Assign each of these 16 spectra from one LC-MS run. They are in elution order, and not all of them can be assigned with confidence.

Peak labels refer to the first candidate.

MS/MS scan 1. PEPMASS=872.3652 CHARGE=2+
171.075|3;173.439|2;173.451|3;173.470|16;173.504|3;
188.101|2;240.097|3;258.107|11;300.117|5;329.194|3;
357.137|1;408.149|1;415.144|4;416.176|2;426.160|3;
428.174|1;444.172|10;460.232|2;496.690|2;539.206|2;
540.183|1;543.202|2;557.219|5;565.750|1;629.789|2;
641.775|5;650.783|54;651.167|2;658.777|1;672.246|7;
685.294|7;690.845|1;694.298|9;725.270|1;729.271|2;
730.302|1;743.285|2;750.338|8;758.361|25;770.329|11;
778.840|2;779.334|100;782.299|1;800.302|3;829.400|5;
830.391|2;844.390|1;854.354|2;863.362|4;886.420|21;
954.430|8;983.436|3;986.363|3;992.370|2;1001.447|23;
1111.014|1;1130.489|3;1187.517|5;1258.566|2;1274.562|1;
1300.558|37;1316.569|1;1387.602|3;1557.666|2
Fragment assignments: no ion series assigned
First choice: unknown

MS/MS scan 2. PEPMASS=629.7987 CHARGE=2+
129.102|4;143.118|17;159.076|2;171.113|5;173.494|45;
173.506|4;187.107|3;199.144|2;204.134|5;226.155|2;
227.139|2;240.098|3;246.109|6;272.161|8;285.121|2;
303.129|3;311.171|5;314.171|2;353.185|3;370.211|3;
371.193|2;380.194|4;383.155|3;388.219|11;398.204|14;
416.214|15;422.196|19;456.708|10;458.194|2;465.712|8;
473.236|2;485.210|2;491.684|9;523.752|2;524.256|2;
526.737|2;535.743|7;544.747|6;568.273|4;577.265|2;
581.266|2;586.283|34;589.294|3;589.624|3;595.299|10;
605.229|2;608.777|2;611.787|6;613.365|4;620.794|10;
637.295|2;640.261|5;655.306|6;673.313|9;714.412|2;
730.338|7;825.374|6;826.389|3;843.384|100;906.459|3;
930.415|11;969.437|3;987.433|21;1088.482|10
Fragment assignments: no ion series assigned
First choice: unassigned

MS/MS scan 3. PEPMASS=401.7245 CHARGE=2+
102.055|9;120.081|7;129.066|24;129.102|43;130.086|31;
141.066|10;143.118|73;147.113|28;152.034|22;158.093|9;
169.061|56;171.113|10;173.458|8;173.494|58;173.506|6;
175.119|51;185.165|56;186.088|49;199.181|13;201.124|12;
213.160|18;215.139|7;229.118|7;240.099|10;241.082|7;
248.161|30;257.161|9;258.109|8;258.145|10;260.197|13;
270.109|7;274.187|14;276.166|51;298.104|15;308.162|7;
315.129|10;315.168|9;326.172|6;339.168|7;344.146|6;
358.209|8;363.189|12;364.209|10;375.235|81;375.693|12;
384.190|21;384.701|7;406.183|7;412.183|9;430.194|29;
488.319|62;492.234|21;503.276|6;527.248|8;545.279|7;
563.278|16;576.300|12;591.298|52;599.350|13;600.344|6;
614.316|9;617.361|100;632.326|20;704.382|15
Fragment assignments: y5+ = 617.36, y3+ = 375.24, y4+ = 488.32, b2-NH3+ = 169.06, y1+ = 175.12, b2+ = 186.09, b3-NH3+ = 298.10, y2+ = 274.19, y5-H2O+ = 599.35, b3+ = 315.13, y6-H2O++ = 364.21, Imm-E = 102.06, a2+ = 158.09, y2-NH3+ = 257.16, y3-NH3+ = 358.21
First choice: GQEITVR (prob. 85%)

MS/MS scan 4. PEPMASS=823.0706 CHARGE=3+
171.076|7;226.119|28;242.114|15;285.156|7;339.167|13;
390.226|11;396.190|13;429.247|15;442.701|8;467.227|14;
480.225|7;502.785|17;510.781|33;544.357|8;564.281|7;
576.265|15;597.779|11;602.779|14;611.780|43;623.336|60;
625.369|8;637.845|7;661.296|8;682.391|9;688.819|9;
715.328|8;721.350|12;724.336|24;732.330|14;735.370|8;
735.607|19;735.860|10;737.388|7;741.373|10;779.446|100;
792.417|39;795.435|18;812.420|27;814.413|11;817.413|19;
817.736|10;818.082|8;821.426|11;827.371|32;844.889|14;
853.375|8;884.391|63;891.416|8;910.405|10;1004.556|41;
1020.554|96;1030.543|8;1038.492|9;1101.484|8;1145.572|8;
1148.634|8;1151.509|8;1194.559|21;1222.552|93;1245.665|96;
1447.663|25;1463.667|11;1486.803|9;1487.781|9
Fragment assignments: no ion series assigned
First choice: unidentified

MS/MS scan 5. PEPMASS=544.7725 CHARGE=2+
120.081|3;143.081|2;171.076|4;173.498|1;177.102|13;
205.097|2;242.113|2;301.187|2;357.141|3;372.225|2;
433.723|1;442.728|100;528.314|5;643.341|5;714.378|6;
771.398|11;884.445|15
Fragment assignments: no ion series assigned
First choice: unidentified

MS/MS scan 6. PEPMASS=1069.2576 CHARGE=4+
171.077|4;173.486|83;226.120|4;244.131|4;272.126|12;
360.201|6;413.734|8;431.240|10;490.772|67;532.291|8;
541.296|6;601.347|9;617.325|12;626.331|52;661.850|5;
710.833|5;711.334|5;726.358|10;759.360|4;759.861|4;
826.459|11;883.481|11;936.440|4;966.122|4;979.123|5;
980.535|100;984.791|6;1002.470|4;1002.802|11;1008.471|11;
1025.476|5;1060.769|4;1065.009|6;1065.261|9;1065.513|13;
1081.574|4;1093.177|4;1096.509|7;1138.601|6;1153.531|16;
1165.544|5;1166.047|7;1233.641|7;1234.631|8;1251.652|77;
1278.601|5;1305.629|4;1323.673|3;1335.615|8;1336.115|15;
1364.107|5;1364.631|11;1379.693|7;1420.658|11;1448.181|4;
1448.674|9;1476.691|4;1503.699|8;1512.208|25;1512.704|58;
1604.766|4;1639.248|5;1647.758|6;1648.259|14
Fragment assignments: no ion series assigned
First choice: unidentified

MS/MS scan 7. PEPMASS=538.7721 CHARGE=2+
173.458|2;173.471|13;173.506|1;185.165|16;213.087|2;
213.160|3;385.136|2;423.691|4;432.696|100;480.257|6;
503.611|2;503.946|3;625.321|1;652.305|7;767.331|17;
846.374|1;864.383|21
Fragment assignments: no ion series assigned
First choice: unidentified

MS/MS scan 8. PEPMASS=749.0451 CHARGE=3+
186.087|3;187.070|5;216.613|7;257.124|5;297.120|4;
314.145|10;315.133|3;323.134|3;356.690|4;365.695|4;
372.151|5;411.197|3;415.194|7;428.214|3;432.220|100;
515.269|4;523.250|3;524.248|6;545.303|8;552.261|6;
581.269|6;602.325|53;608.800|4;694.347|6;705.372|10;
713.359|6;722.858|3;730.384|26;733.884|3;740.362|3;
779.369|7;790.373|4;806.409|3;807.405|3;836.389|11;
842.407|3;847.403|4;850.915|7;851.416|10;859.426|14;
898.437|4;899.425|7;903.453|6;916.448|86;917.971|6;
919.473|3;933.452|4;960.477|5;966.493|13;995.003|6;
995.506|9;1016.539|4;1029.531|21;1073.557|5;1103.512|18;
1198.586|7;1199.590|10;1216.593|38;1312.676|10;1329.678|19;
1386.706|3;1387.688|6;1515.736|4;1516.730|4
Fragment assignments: no ion series assigned
First choice: unknown

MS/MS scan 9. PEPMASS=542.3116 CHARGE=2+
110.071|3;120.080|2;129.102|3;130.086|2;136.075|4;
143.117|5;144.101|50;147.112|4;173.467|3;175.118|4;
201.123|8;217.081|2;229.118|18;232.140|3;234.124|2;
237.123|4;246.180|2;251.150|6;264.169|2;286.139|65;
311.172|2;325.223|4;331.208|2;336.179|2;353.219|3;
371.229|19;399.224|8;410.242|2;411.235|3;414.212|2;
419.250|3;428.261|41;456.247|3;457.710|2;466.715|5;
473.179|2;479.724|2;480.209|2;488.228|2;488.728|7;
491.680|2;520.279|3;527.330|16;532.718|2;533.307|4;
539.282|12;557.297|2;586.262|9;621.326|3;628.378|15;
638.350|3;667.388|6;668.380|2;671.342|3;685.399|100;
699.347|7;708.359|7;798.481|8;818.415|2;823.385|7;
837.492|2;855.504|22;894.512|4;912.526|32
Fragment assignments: no ion series assigned
First choice: unidentified

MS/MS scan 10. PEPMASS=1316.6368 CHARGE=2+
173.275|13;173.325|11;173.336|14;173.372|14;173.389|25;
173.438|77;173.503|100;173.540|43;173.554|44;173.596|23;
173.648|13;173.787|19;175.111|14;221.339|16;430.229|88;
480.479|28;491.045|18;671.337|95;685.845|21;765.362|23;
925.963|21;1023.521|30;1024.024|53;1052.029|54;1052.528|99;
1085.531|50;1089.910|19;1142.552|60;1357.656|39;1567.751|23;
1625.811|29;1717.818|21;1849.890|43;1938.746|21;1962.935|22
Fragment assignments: no ion series assigned
First choice: no peptide assigned

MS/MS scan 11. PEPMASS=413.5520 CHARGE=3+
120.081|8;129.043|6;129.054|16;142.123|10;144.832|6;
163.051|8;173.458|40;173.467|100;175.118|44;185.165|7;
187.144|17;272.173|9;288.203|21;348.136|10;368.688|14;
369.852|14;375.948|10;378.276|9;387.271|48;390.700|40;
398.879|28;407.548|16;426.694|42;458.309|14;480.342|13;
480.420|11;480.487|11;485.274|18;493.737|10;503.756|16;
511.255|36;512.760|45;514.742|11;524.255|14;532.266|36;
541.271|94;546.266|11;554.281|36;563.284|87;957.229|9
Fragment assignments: no ion series assigned
First choice: not identified

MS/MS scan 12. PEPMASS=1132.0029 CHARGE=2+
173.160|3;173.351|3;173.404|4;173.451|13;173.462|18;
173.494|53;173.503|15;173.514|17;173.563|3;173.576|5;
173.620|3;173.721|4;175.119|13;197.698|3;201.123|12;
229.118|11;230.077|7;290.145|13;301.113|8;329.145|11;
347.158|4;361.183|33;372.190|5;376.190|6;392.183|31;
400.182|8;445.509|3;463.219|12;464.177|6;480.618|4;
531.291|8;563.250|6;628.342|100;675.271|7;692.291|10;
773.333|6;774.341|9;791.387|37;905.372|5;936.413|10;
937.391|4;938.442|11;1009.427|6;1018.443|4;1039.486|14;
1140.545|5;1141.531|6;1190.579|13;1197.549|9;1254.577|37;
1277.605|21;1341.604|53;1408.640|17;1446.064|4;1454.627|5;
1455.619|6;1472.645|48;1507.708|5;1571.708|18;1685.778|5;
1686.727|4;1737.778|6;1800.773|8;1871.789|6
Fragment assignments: no ion series assigned
First choice: not identified

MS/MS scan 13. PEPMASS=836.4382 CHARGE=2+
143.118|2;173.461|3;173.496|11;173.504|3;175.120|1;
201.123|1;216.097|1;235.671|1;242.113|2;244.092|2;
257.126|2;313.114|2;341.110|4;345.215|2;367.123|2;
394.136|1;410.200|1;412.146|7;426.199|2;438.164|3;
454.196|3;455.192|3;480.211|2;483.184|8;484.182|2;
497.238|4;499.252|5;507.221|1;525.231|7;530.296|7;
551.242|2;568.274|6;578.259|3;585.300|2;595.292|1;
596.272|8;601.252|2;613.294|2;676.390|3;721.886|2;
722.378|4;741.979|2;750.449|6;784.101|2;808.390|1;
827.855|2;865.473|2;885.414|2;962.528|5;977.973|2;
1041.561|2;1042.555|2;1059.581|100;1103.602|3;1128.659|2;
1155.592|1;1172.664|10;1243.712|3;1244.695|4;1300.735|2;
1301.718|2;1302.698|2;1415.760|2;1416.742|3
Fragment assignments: no ion series assigned
First choice: no peptide assigned

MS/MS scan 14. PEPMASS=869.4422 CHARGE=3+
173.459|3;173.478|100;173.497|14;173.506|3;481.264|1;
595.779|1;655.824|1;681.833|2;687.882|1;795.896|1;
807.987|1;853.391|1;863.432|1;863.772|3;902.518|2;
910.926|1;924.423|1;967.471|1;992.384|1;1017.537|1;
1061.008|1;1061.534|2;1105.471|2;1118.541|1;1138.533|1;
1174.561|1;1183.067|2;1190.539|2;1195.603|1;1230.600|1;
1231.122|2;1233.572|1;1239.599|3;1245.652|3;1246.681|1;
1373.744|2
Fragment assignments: no ion series assigned
First choice: unknown

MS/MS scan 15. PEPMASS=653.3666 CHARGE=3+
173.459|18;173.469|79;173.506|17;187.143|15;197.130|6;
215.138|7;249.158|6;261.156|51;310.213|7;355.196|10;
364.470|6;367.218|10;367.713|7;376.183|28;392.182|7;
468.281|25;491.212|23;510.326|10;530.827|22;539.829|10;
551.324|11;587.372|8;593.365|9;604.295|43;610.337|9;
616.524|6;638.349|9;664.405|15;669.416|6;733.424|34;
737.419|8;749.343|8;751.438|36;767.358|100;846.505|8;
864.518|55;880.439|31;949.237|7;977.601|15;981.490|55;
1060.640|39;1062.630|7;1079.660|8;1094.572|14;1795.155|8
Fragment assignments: no ion series assigned
First choice: no peptide assigned

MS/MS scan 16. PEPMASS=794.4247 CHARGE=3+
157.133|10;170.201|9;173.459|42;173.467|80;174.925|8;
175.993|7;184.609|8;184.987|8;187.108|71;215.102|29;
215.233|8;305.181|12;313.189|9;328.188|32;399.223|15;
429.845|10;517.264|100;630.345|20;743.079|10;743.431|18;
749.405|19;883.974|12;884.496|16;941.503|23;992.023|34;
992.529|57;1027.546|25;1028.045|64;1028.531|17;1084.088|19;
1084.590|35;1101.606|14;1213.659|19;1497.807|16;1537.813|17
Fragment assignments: no ion series assigned
First choice: unknown

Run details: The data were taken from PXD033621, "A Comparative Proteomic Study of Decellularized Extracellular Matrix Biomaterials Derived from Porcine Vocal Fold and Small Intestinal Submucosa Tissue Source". Organism of origin: Sus scrofa. The study compares the proteomes of decellularized extracellular matrix (dECM) biomaterials from two porcine tissue sources. Native vocal fold tissue, vocal fold dECM, and a commercial small intestinal submucosa dECM were each analysed in six runs. The sample: material: vocal fold; treatment: decellularized. Digest: trypsin. The spectra were recorded on Orbitrap Fusion.